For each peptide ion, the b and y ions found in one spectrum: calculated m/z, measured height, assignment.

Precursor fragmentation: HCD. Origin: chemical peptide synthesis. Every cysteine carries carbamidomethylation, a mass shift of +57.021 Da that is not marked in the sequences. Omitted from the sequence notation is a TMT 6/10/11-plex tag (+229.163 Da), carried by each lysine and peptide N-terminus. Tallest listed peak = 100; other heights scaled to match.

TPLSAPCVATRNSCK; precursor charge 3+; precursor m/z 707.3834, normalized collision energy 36
{331.218, 55} [b1],
{376.276, 17} [y1],
{497.769, 1} [y6 2+],
{533.287, 2} [y7 2+],
{536.306, 6} [y2],
{541.355, 5} [b3],
{582.821, 2} [y8 2+],
{623.338, 8} [y3],
{628.387, 12} [b4],
{662.837, 2} [y9 2+],
{692.384, 7} [b11 2+],
{699.424, 23} [b5],
{711.363, 17} [y10 2+],
{737.381, 10} [y4],
{746.882, 7} [y11 2+],
{790.398, 23} [y12 2+],
{846.940, 7} [y13 2+],
{895.466, 100} [y14 2+],
{956.507, 6} [b7],
{1055.576, 2} [b8],
{1065.567, 3} [y7],
{1126.613, 3} [b9],
{1421.719, 12} [y10],
{1492.756, 3} [y11],
{1579.788, 3} [y12]

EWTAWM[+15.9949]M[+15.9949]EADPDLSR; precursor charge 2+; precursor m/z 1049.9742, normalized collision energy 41
{175.119, 14} [y1],
{262.151, 4} [y2],
{359.213, 27} [b1],
{375.235, 37} [y3],
{490.262, 1} [y4],
{545.292, 13} [b2],
{587.315, 100} [y5],
{646.340, 19} [b3],
{717.377, 23} [b4],
{773.379, 1} [y7],
{903.456, 9} [b5],
{1050.492, 1} [b6]

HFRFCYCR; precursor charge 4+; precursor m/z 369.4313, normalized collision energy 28
{168.078, 2} [y2 2+],
{175.119, 25} [y1],
{184.118, 46} [b1 2+],
{224.138, 11} [b3 3+],
{249.610, 2} [y3 2+],
{273.161, 6} [b4 3+],
{326.504, 8} [b5 3+],
{335.150, 99} [y2],
{335.703, 24} [b3 2+],
{367.229, 30} [b1],
{409.237, 16} [b4 2+],
{481.210, 33} [y6 2+],
{489.253, 56} [b5 2+],
{498.213, 29} [y3],
{514.298, 2} [b2],
{554.744, 100} [y7 2+],
{570.784, 9} [b6 2+],
{658.244, 6} [y4],
{805.312, 8} [y5]

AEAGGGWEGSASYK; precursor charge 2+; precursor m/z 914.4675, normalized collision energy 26
{301.207, 55} [b1],
{376.276, 84} [y1],
{430.250, 100} [b2],
{501.287, 67} [b3],
{539.339, 39} [y2],
{558.308, 34} [b4],
{615.330, 28} [b5],
{626.371, 50} [y3],
{672.351, 31} [b6],
{697.408, 27} [y4],
{699.846, 2} [y12 2+],
{764.367, 3} [y13 2+],
{784.440, 17} [y5],
{841.462, 95} [y6],
{858.431, 34} [b7],
{970.504, 34} [y7],
{987.473, 64} [b8],
{1044.495, 11} [b9],
{1131.527, 13} [b10],
{1156.584, 12} [y8],
{1202.564, 16} [b11],
{1213.605, 11} [y9],
{1270.627, 15} [y10],
{1289.596, 16} [b12],
{1327.648, 33} [y11],
{1398.685, 30} [y12],
{1452.659, 14} [b13],
{1527.728, 17} [y13]

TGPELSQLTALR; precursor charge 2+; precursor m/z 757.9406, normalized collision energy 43
{175.119, 100} [y1],
{288.203, 12} [y2],
{331.218, 50} [b1],
{359.240, 15} [y3],
{388.239, 35} [b2],
{460.288, 15} [y4],
{485.292, 3} [b3],
{573.372, 10} [y5],
{614.335, 87} [b4],
{701.430, 8} [y6],
{727.419, 43} [b5],
{788.462, 17} [y7],
{814.451, 26} [b6],
{901.547, 20} [y8],
{942.509, 33} [b7],
{1030.589, 3} [y9],
{1055.593, 6} [b8],
{1127.642, 12} [y10],
{1156.641, 4} [b9],
{1184.663, 26} [y11],
{1227.678, 3} [b10]

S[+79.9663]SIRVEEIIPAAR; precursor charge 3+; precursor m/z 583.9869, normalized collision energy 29
{175.119, 63} [y1],
{207.627, 15} [y4 2+],
{377.197, 100} [b4 2+],
{414.246, 62} [y4],
{426.731, 16} [b5 2+],
{491.252, 47} [b6 2+],
{527.330, 27} [y5],
{555.773, 61} [b7 2+],
{577.338, 72} [y10 2+],
{597.285, 18} [b3],
{612.315, 58} [b8 2+],
{633.880, 19} [y11 2+],
{640.414, 29} [y6],
{668.857, 65} [b9 2+],
{677.396, 47} [y12 2+],
{752.902, 15} [b11 2+],
{769.457, 30} [y7],
{788.421, 9} [b12 2+],
{898.499, 16} [y8],
{997.568, 28} [y9]

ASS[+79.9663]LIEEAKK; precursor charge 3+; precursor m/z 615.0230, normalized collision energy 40
{301.207, 17} [b1],
{367.270, 3} [y2 2+],
{376.276, 25} [y1],
{388.239, 9} [b2],
{402.789, 16} [y3 2+],
{467.310, 10} [y4 2+],
{531.832, 10} [y5 2+],
{588.374, 100} [y6 2+],
{644.916, 8} [y7 2+],
{733.534, 3} [y2],
{933.613, 2} [y4],
{1062.656, 4} [y5],
{1175.740, 1} [y6]

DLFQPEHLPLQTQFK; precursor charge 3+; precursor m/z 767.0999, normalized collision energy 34
{345.197, 12} [b1],
{376.276, 28} [y1],
{458.281, 22} [b2],
{523.344, 32} [y2],
{545.827, 6} [y7 2+],
{548.785, 55} [b7 2+],
{602.369, 2} [y8 2+],
{605.350, 44} [b3],
{651.403, 19} [y3],
{653.853, 2} [b9 2+],
{710.395, 3} [b10 2+],
{733.408, 100} [b4],
{735.419, 5} [y10 2+],
{752.450, 36} [y4],
{774.425, 2} [b11 2+],
{830.461, 5} [b5],
{880.509, 19} [y5],
{959.504, 87} [b6],
{993.593, 10} [y6],
{1090.646, 76} [y7],
{1096.562, 16} [b7],
{1203.730, 6} [y8],
{1209.646, 5} [b8]

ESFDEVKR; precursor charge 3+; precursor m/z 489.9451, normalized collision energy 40
{175.119, 76} [y1],
{266.692, 4} [y2 2+],
{316.226, 29} [y3 2+],
{359.213, 32} [b1],
{380.748, 92} [y4 2+],
{438.261, 5} [y5 2+],
{446.245, 42} [b2],
{511.795, 4} [y6 2+],
{532.377, 2} [y2],
{555.311, 25} [y7 2+],
{593.313, 20} [b3],
{631.445, 2} [y3],
{647.358, 23} [b7 2+],
{708.340, 100} [b4],
{760.488, 3} [y4],
{837.383, 44} [b5],
{875.515, 4} [y5],
{936.451, 13} [b6],
{1022.583, 2} [y6],
{1109.615, 7} [y7]

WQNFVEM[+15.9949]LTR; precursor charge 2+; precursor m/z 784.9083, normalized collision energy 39
{175.119, 100} [y1],
{276.167, 18} [y2],
{389.251, 25} [y3],
{416.250, 77} [b1],
{536.286, 8} [y4],
{544.308, 40} [b2],
{658.351, 43} [b3],
{665.329, 2} [y5],
{764.397, 2} [y6],
{805.419, 47} [b4],
{904.488, 29} [b5],
{911.466, 1} [y7],
{1025.508, 2} [y8],
{1033.530, 32} [b6],
{1153.567, 2} [y9],
{1180.566, 2} [b7]

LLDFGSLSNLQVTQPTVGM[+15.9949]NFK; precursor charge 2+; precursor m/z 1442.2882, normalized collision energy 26
{571.365, 33} [b3],
{841.444, 33} [y5],
{975.571, 17} [b7],
{1138.613, 100} [y8],
{1266.671, 17} [y9],
{1289.730, 33} [b10],
{1367.719, 50} [y10],
{1417.789, 33} [b11],
{1466.787, 17} [y11],
{1516.857, 50} [b12],
{1594.846, 17} [y12],
{1617.905, 17} [b13],
{1745.964, 50} [b14]

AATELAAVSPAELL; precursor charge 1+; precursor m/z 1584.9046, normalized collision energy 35
{301.207, 18} [b1],
{372.244, 23} [b2],
{473.292, 17} [b3],
{542.318, 3} [y5],
{602.335, 78} [b4],
{715.419, 72} [b5],
{786.456, 100} [b6],
{857.493, 92} [b7],
{956.561, 22} [b8],
{1043.593, 11} [b9]

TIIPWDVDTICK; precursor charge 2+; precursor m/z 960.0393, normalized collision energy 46
{331.218, 100} [b1],
{376.276, 10} [y1],
{444.302, 56} [b2],
{536.306, 16} [y2],
{557.386, 14} [b3],
{649.390, 4} [y3],
{750.438, 6} [y4],
{865.465, 2} [y5],
{955.545, 1} [b6],
{964.534, 1} [y6]

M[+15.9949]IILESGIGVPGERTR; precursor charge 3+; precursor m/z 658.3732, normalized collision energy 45
{175.119, 73} [y1],
{216.638, 15} [y3 2+],
{276.167, 32} [y2],
{309.670, 2} [y5 2+],
{358.196, 80} [y6 2+],
{377.206, 48} [b1],
{407.730, 9} [y7 2+],
{432.268, 16} [y3],
{436.241, 7} [y8 2+],
{490.290, 59} [b2],
{492.783, 4} [y9 2+],
{521.294, 6} [y10 2+],
{561.310, 6} [y4],
{564.810, 12} [y11 2+],
{603.374, 67} [b3],
{618.332, 12} [y5],
{629.331, 9} [y12 2+],
{685.873, 5} [y13 2+],
{715.385, 100} [y6],
{716.458, 14} [b4],
{742.415, 4} [y14 2+],
{798.957, 4} [y15 2+],
{814.453, 5} [y7],
{845.500, 14} [b5],
{871.474, 25} [y8],
{932.532, 6} [b6],
{984.559, 5} [y9],
{989.554, 17} [b7],
{1041.580, 4} [y10],
{1128.612, 9} [y11],
{1159.659, 4} [b9],
{1257.655, 4} [y12],
{1370.739, 5} [y13]